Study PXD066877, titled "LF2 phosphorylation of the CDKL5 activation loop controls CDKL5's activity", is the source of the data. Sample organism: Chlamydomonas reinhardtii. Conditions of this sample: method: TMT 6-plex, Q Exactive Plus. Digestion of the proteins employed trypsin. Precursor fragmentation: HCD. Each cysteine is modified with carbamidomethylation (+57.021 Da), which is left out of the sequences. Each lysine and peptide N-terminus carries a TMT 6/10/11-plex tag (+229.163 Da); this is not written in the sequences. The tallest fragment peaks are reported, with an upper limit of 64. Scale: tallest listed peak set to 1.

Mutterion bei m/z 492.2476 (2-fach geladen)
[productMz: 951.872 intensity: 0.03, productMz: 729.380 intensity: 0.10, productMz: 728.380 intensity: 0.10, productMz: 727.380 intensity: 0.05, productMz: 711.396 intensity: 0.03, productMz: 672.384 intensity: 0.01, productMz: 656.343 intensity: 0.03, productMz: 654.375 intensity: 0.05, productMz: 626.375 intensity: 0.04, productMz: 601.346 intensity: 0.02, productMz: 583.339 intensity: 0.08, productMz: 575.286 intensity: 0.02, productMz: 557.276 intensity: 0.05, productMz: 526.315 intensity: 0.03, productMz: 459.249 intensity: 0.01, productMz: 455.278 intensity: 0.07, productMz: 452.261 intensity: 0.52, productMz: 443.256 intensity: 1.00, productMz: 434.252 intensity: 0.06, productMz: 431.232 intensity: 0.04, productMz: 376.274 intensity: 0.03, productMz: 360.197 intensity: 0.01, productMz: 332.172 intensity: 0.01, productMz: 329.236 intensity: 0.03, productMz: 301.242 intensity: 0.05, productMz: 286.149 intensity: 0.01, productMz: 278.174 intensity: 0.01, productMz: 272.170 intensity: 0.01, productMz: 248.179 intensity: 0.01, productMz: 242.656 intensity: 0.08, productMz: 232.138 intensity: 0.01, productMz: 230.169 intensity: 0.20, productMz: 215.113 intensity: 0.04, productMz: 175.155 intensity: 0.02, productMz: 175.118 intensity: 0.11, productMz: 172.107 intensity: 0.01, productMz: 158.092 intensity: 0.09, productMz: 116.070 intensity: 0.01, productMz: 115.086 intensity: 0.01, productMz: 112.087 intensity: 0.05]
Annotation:
mz,ion
112.087,immonium R-NH3
158.092,y1-NH3+
175.118,y1+
215.113,y2-NH3+
230.169,whole tag
232.138,y2+
286.149,y3-NH3+
301.242,a1+
329.236,b1+
360.197,y4+
431.232,y5+
443.256,p-H3PO4++
455.278,b3-H3PO4+
526.315,b4-H3PO4+
557.276,y7-H3PO4+
583.339,b5-H3PO4+
654.375,b6-H3PO4+
711.396,b7-H3PO4+
Best hit: VGS(ph)AGAGR
Confidence: 0.98
Chemical formula: C34[13C]4H68N12[15N]O15P
Precursor mass error: +0.7 ppm
Share of listed intensity explained: 62%
Backbone bonds with an ion: 5 of 7
Protein match: Uncharacterized protein (CHLRE_01g030400v5, A0A2K3E6T8)
Residues: 525-532
Precursor neutral mass: 982.481 Da
Order taken from the database: G2-S3, G5-A6